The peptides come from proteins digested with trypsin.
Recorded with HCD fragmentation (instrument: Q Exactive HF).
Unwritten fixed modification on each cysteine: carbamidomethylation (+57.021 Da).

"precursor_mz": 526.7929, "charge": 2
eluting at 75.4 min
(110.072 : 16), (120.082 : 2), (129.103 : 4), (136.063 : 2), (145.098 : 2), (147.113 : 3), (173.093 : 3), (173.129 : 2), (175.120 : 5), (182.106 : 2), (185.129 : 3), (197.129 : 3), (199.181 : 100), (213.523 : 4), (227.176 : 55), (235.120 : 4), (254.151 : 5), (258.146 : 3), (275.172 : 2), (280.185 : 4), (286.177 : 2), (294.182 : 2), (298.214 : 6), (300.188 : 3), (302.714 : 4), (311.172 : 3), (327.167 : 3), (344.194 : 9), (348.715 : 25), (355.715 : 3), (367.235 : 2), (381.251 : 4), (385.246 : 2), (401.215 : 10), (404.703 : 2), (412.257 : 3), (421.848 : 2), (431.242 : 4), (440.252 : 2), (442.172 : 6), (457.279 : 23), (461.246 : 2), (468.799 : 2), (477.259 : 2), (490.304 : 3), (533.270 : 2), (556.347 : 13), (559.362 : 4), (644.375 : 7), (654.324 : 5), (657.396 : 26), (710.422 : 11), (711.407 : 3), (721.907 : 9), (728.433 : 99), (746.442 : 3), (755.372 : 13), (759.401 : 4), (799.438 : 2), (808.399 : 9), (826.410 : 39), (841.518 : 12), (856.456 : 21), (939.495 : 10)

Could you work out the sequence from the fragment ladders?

In neutral form, the 2+ precursor at m/z 526.7929 has a mass of 1051.571 Da.

y series from the C-terminal end, starting value H2O + H+ (19.018):
y1 147.113: +128.095 = K
y2 275.172: +128.059 = Q
y3 442.172: +167.000 = S(+79.97)
y5 654.324: +212.152 = a gap that may be L/I + V (this step gives no order)
y6 755.372: +101.048 = T
y7 826.410: +71.038 = A
y8 939.495: +113.085 = L/I
How far from the last y ion to MH+? 113.08 = L/I

b ladder, starting at 1.007 for a proton, read from the N-terminus:
b2 227.176: +226.169 = perhaps L/I + L/I
b3 298.214: +71.038 = A

Combined: LLAT[212.152]S[Phospho]QK. These steps give only the mass of each gap. L is written for L/I.

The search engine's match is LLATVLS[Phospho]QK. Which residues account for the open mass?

212.152 = VL (calculated 212.152)
Calculated mass 1051.568 Da; observed 1051.571 Da.

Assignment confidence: very high
Fragment assignments: 129.103 is y1-H2O, 145.098 is int. AT-CO, 147.113 is y1, 173.093 is int. AT, 185.129 is int. LA, 199.181 is a2, 227.176 is b2, 258.146 is y2-NH3, 275.172 is y2, 286.177 is int. LAT, 298.214 is b3, 344.194 is y3-H3PO4, 381.251 is b4-H2O, 385.246 is int. LATV, 404.703 is y7-H2O 2+, 442.172 is y3, 457.279 is y4-H3PO4, 461.246 is y8-H2O 2+, 556.347 is y5-H3PO4, 654.324 is y5, 657.396 is y6-H3PO4, 728.433 is y7-H3PO4, 755.372 is y6, 808.399 is y7-H2O, 826.410 is y7, 841.518 is y8-H3PO4, 939.495 is y8